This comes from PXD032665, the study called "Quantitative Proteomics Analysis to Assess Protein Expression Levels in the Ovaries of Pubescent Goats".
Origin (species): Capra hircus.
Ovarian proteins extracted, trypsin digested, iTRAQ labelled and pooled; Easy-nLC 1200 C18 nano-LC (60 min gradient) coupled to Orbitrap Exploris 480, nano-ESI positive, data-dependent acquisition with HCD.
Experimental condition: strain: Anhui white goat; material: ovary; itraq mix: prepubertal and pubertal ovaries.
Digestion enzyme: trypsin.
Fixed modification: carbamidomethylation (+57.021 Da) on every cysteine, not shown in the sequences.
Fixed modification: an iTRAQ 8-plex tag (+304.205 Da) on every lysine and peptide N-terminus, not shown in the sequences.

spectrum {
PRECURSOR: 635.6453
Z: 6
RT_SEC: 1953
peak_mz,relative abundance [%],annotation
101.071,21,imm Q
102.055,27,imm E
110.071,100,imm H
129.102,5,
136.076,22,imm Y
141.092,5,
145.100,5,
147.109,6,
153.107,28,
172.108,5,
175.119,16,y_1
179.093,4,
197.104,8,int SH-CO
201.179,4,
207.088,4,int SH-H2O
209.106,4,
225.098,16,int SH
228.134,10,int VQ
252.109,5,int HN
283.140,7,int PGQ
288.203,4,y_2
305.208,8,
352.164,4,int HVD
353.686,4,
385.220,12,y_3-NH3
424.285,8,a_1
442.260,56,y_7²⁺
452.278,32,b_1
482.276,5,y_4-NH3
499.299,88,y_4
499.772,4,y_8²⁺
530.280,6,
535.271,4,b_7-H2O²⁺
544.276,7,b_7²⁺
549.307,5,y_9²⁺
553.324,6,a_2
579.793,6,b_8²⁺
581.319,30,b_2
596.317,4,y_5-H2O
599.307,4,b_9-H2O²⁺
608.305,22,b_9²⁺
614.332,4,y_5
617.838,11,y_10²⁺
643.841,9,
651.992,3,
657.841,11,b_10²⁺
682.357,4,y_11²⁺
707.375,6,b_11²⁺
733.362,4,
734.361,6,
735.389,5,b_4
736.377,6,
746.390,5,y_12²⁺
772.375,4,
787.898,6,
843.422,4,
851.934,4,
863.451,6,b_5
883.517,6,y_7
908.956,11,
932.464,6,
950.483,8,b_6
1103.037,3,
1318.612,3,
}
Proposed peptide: FEPGQSHAGVVQYSHNQM(+15.99)QEHVDLRDPNIR [high]
Modifications: oxidation on M18
Formula: C156[13C]7H250N51[15N]O52S
Calculated monoisotopic mass: 3807.8443 Da
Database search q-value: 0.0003
Order not fixed by the main ion series: P3-G4, Q12-M18, L24-R25, P27-N28